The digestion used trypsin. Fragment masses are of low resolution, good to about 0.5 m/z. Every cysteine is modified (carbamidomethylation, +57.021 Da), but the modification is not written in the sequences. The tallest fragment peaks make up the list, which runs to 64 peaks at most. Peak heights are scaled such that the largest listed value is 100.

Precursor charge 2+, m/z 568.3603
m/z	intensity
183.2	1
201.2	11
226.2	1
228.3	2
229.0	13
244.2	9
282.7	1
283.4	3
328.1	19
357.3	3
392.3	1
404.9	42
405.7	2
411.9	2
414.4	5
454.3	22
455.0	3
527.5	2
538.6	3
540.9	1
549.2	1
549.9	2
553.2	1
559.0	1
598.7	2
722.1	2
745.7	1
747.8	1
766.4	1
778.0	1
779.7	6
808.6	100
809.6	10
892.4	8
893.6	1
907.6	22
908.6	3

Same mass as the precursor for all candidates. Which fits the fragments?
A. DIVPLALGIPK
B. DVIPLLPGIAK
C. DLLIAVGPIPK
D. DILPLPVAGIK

Answer: A
The matched b and y ions number 15 for A, 5 for B, 8 for C and 4 for D.

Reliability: 99%
Fragment assignments:
244.2	y2
357.3	y3
414.4	y4
527.5	y5
808.6	y8
404.9	y8 2+
907.6	y9
454.3	y9 2+
229.0	b2
328.1	b3
538.6	b5
779.7	b8
892.4	b9
201.2	a2
809.6	y8 M+1
893.6	b9 M+1
908.6	y9 M+1